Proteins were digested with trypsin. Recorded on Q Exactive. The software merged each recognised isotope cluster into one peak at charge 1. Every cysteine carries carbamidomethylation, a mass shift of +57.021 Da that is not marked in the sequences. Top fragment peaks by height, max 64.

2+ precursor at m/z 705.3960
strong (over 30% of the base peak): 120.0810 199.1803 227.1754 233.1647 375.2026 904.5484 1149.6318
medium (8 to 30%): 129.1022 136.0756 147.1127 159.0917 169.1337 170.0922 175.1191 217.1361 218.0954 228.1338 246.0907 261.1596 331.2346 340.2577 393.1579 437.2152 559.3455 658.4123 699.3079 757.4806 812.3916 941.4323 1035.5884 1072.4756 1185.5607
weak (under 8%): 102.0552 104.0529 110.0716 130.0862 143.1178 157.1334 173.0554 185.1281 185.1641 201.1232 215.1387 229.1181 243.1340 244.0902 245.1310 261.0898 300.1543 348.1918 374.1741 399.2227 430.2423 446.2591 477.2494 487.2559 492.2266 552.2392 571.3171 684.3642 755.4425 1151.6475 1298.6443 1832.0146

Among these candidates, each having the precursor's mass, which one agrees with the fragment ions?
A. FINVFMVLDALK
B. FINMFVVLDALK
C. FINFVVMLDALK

Choice B, FINMFVVLDALK.

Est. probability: 0.99
What each peak is: M immonium (104.0529); F immonium (120.0810); y1-H2O (129.1022); y1-NH3 (130.0862); y1 (147.1127); internal AL-CO (157.1334); internal AL (185.1281); internal LD-CO (201.1232); internal NM-CO (218.0954); internal IN (228.1338); internal LD (229.1181); a2 (233.1647); internal NM (246.0907); b2 (261.1596); internal LDA (300.1543); y3 (331.2346); b3 (375.2026); internal NMF (393.1579); internal VLDA (399.2227); y4 (446.2591); internal MFVV (477.2494); internal NMFV (492.2266); y5 (559.3455); y6 (658.4123); y7 (757.4806); y8 (904.5484); y9 (1035.5884); y10 (1149.6318)